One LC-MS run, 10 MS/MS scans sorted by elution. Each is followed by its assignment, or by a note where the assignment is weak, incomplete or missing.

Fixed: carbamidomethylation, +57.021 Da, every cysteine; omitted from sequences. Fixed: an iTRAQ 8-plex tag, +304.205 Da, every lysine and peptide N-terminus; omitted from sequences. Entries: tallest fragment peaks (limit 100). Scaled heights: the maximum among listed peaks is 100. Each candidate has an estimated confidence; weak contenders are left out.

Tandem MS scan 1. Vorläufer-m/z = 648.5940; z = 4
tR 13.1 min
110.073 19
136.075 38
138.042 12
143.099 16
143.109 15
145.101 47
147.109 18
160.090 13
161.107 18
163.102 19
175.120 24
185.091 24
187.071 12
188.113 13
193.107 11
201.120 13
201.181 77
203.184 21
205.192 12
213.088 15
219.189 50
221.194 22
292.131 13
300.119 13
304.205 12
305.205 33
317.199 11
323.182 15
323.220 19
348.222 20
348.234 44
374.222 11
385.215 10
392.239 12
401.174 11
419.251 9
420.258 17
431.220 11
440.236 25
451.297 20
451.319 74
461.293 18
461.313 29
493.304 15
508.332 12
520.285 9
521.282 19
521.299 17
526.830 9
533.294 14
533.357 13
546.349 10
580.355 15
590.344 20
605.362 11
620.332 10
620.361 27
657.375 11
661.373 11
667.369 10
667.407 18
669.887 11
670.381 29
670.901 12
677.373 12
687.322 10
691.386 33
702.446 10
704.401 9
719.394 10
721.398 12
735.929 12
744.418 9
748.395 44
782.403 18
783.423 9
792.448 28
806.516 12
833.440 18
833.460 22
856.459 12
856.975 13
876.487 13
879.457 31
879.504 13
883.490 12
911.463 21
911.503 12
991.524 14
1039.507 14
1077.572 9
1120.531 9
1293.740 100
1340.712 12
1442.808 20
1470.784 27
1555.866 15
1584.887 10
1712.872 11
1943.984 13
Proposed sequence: SKVEETGMLEPDSEK
Reliability: 0.90
Neutral mass: 2590.347 Da
Labelled peaks: 392.239 is b(1); 440.236 is y(5) 2+; 451.319 is y(1); 526.830 is b(4) 2+; 580.355 is y(2); 661.373 is b(7)-H2O 2+; 670.381 is b(7) 2+; 782.403 is y(4); 783.423 is b(9)-H2O 2+; 792.448 is b(9) 2+; 806.516 is b(2)-H2O; 856.975 is b(10) 2+; 879.457 is y(5); 1442.808 is a(8); 1470.784 is b(8)

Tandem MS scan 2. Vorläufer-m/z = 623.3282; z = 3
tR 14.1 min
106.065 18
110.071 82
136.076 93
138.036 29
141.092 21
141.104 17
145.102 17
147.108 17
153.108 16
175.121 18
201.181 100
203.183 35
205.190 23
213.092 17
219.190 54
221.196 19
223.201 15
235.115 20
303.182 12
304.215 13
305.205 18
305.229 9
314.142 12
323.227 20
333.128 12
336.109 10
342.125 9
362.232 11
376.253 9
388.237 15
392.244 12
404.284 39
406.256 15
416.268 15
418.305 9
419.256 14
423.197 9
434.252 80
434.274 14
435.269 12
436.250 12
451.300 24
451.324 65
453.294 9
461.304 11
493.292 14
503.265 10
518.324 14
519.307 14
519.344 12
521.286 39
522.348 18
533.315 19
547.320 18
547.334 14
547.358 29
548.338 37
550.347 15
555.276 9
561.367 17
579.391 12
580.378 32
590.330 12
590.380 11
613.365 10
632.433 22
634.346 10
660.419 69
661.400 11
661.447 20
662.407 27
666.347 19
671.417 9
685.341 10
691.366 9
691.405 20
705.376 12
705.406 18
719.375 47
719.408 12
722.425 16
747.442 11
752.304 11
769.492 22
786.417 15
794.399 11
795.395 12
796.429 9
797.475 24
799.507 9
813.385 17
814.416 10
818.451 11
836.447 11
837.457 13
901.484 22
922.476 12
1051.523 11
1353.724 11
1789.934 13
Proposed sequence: no peptide assigned
Neutral mass: 1866.963 Da

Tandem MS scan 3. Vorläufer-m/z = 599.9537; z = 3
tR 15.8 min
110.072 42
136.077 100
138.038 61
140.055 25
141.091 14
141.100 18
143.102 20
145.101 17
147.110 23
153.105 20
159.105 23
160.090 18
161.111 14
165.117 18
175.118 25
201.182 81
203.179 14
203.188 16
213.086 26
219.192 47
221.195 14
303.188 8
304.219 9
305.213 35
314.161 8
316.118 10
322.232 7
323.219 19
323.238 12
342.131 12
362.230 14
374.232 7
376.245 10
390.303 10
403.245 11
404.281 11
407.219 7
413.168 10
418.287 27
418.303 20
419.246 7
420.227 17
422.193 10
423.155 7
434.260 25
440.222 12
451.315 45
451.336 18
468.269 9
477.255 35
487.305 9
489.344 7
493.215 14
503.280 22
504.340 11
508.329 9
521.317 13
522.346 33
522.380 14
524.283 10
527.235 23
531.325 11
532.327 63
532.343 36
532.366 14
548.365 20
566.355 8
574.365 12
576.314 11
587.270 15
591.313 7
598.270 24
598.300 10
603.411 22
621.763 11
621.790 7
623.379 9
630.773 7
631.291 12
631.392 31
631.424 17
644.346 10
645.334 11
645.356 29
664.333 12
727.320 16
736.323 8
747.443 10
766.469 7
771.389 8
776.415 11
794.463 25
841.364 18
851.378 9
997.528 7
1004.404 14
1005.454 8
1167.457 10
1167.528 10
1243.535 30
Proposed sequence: unknown
Neutral mass: 1796.839 Da

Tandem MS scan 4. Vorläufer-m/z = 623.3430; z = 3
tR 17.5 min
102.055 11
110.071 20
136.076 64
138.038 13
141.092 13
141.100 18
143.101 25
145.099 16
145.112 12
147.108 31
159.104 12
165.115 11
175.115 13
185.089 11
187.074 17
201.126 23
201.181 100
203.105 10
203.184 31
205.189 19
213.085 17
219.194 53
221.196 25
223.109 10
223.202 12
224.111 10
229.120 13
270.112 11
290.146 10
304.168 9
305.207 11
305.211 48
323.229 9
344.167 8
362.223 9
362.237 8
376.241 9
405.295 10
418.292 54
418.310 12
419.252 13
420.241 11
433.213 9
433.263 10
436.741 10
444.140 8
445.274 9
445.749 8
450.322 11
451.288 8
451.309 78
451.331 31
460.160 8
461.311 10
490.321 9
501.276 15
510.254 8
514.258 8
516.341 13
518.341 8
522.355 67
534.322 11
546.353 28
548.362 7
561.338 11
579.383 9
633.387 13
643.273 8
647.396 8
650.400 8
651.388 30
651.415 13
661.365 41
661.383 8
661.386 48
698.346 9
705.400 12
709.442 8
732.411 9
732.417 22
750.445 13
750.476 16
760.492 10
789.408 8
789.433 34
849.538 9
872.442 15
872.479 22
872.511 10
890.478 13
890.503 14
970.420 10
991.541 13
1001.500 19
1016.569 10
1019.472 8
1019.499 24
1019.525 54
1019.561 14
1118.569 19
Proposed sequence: none found
Neutral mass: 1867.007 Da

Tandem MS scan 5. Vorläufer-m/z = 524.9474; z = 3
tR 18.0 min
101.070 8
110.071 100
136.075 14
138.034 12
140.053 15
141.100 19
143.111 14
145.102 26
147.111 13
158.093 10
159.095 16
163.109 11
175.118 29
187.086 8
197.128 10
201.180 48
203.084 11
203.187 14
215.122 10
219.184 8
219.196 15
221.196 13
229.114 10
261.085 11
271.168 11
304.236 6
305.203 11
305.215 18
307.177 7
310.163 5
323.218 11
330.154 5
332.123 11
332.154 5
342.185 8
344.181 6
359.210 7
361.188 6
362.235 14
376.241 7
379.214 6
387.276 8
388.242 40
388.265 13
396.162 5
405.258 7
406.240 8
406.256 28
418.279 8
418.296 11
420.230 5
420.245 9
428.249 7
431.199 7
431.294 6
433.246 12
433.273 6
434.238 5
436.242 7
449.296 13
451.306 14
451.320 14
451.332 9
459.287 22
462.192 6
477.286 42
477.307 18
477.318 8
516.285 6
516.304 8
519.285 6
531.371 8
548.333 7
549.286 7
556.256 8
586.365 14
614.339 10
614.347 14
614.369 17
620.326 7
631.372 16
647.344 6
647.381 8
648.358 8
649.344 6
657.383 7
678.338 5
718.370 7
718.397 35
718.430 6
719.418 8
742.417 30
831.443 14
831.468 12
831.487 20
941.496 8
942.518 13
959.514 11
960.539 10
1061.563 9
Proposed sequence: no reliable match
Neutral mass: 1571.820 Da

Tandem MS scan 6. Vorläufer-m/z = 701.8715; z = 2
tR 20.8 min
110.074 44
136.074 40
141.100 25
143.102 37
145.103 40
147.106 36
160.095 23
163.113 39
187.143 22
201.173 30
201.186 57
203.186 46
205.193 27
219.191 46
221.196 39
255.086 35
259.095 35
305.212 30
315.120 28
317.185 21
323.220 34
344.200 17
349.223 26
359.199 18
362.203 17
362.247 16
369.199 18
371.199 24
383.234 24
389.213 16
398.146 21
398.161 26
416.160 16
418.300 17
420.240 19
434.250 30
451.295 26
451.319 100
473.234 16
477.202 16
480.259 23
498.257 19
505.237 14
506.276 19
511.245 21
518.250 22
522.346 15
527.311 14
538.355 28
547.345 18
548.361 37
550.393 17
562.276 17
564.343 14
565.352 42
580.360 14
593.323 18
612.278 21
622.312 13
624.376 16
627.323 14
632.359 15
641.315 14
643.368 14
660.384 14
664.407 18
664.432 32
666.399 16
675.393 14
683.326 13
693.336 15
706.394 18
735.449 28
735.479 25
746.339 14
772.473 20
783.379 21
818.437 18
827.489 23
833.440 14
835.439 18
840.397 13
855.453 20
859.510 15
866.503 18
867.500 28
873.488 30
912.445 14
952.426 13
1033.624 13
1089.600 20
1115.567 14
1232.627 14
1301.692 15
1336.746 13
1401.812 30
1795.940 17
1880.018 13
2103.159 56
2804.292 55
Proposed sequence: no peptide assigned
Neutral mass: 1401.728 Da

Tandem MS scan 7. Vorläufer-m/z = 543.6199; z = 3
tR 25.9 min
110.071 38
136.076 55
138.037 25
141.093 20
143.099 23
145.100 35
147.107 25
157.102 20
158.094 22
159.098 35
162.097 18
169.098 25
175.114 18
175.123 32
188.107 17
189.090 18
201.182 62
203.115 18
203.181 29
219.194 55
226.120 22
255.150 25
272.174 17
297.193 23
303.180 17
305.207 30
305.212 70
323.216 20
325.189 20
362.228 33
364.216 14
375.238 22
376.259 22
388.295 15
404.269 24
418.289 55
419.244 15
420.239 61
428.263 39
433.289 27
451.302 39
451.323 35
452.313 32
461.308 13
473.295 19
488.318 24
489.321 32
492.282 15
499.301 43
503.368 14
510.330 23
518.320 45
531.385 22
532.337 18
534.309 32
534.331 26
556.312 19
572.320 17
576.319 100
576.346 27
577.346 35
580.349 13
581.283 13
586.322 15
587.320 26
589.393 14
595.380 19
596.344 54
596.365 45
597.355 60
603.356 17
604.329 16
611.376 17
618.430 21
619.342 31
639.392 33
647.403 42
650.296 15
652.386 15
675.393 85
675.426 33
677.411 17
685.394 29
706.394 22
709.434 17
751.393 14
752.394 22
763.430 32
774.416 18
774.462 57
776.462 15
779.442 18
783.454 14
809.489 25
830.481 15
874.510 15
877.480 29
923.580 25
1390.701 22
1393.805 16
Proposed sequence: unknown
Neutral mass: 1627.838 Da

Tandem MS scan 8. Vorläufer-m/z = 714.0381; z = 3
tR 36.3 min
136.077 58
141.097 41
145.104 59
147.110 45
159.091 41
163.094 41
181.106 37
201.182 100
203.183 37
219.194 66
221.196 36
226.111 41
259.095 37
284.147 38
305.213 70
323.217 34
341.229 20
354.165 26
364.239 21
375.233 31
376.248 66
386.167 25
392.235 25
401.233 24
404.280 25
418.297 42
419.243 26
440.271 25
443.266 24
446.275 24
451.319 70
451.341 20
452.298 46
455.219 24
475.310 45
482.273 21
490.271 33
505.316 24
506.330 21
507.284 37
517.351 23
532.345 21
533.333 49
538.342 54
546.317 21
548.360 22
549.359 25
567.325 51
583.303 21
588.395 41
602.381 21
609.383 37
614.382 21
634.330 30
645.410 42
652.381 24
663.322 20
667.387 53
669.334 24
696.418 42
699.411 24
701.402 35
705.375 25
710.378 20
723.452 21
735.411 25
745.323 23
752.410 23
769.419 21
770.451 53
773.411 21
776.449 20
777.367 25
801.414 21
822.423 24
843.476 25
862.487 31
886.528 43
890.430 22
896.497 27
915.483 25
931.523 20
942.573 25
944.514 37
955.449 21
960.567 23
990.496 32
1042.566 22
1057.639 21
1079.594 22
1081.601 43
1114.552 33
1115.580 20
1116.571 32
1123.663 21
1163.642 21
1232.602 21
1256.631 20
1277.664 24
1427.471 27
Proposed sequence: IGLNLCNHFDNSK
Reliability: 0.55
Neutral mass: 2139.092 Da
Labelled peaks: 305.213 is whole tag; 418.297 is b(1); 451.319 is y(1); 475.310 is b(2); 538.342 is y(2); 583.303 is y(7) 2+; 588.395 is b(3); 652.381 is y(3); 663.322 is y(8) 2+

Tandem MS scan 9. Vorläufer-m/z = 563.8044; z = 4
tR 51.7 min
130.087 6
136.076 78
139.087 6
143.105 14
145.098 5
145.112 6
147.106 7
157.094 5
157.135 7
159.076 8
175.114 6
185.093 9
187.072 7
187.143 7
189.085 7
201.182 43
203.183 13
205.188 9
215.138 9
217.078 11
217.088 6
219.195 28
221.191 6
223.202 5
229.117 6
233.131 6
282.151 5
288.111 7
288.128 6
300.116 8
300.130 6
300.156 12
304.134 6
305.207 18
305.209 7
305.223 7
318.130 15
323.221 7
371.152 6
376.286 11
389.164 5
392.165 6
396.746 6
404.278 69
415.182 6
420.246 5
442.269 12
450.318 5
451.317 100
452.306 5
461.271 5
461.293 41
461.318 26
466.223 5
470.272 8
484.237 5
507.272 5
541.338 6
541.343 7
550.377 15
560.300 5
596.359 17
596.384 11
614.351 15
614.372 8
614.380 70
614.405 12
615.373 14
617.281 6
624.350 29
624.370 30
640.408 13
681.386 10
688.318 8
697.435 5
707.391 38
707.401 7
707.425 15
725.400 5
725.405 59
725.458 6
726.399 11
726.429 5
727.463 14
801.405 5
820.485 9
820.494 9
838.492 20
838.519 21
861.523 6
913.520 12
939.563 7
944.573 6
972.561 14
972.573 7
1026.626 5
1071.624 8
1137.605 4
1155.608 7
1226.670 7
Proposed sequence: no confident match
Neutral mass: 2251.188 Da

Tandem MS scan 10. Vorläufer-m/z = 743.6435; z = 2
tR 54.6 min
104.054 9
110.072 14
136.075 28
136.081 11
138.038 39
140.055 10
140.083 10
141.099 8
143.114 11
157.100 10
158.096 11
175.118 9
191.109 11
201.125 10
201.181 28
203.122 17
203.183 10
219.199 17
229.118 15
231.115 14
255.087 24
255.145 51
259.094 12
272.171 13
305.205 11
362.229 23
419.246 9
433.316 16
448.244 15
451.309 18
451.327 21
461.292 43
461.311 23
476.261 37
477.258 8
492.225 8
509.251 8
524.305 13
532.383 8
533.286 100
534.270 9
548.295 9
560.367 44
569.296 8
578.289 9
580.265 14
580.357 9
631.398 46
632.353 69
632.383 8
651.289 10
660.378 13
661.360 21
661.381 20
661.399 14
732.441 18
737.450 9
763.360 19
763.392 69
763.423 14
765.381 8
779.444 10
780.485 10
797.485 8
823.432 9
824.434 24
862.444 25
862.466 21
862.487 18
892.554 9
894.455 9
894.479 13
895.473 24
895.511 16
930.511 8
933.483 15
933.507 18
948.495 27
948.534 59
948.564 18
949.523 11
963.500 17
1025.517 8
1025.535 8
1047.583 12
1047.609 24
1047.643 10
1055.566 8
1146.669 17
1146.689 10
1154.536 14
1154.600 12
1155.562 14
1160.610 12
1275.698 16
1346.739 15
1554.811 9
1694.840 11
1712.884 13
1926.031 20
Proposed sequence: none found
Neutral mass: 1485.272 Da

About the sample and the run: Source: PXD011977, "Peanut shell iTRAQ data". The sample was prepared from Arachis hypogaea. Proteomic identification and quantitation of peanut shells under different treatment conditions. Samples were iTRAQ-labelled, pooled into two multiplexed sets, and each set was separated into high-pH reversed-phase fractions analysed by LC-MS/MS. Digested with trypsin. The measurements were made on TripleTOF 5600.